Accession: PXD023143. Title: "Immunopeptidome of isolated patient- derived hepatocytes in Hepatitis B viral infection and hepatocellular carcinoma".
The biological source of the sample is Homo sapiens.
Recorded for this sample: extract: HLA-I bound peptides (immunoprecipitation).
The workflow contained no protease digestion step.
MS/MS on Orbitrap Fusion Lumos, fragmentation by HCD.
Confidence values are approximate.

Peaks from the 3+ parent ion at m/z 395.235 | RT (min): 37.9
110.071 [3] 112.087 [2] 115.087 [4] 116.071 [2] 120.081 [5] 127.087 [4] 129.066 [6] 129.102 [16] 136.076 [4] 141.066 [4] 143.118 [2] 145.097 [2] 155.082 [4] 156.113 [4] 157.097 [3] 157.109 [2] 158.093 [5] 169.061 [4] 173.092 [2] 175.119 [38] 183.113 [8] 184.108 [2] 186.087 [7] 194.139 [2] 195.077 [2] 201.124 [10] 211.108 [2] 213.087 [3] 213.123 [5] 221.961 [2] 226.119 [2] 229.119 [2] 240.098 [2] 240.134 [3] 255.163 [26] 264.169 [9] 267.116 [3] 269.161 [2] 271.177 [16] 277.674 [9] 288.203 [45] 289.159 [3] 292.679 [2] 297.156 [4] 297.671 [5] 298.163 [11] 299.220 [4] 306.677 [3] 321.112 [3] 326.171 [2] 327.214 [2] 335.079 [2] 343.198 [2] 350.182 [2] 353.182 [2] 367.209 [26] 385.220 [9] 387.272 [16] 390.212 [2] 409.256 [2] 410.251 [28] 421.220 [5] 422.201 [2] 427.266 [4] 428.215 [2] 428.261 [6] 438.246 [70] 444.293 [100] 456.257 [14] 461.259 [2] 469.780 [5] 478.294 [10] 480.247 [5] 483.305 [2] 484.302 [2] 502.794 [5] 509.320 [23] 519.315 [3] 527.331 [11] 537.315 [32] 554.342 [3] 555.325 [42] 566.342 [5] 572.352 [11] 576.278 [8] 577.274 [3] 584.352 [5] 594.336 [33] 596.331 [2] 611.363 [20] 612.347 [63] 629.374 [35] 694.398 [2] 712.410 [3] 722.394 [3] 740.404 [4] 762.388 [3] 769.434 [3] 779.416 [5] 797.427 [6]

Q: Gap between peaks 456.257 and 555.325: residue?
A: The difference is 99.068, which corresponds to valine (V), residue mass 99.068.

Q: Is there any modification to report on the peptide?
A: No, there is none to report.

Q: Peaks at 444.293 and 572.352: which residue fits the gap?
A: Gap 128.059: glutamine (Q), residue mass 128.059.

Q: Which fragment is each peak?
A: immonium R-NH3 112.087, internal-VG-CO 129.102, internal-VG 157.097, y1-H2O 157.109, y1-NH3 158.093, y1 175.119, b3-H2O(2+) 184.108, internal-GQ 186.087, y3(2+) 194.139, a2 201.124, b2-H2O 211.108, b2 229.119, b5-H2O(2+) 269.161, y2-NH3 271.177, y2 288.203, b6-H2O(2+) 297.671, b6-NH3(2+) 298.163, b6(2+) 306.677, internal-VRA 327.214, b3-H2O 367.209, b3 385.220, y3 387.272, b8-H2O(2+) 390.212, y4-NH3 427.266, a4 428.261, b4-H2O 438.246, y4 444.293, b4 456.257, y9-NH3(2+) 469.780, y9(2+) 478.294, y10-NH3(2+) 519.315, a5 527.331, b5-H2O 537.315, b5 555.325, y5 572.352, a6 584.352, b6-H2O 594.336, b6 612.347, y6 629.374, a7 712.410, b7-H2O 722.394, b7 740.404, a8 769.434, b8-H2O 779.416, b8 797.427

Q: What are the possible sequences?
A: EVRAVGQGVLR
Reliability: 99%
Lower-ranked matches: -

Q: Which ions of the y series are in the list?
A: y1, y2, y3, y4, y5, y6 and y9.

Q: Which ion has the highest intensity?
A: It is y4 at m/z 444.293: the last 4 residues (GVLR), charge 1+.